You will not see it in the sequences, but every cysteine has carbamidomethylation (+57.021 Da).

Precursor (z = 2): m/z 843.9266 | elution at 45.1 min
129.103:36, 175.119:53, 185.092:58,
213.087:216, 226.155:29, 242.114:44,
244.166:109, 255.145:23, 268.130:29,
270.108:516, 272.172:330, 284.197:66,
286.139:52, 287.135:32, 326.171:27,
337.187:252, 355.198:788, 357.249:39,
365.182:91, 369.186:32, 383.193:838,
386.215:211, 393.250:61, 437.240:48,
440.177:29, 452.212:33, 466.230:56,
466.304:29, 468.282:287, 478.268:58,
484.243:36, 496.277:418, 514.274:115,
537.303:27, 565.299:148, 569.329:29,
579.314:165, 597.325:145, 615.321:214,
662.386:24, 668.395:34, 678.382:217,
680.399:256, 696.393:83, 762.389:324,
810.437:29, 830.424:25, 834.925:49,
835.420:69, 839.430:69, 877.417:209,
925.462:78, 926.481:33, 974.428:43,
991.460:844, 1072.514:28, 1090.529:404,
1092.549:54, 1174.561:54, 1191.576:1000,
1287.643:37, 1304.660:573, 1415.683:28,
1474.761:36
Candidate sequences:
1) PDGIITVNDFTQNPR (tentative)
2) PDGLITVNDFTQNPR (tentative)
I/L variants: identical fragment masses.
Neutral mass: 1685.839 Da
Peak assignments for the first candidate: 175.119 = y1, 185.092 = a2, 213.087 = b2, 242.114 = a3, 255.145 = y2-NH3, 270.108 = b3, 272.172 = y2, 284.197 = int GII, 286.139 = int DGI, 355.198 = a4, 365.182 = b4-H2O, 369.186 = y3-NH3, 383.193 = b4, 386.215 = y3, 468.282 = a5, 478.268 = b5-H2O, 496.277 = b5, 514.274 = y4, 569.329 = a6, 579.314 = b6-H2O, 597.325 = b6, 615.321 = y5, 668.395 = a7, 678.382 = b7-H2O, 696.393 = b7, 762.389 = y6, 810.437 = b8, 834.925 = p-H2O^2, 835.420 = p-NH3^2, 877.417 = y7, 925.462 = b9, 974.428 = y8-NH3, 991.460 = y8, 1090.529 = y9, 1191.576 = y10, 1287.643 = y11-NH3, 1304.660 = y11, 1415.683 = b13, 1474.761 = y13

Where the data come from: The sample analysed here came from Homo sapiens. MS2 fragmentation method: HCD.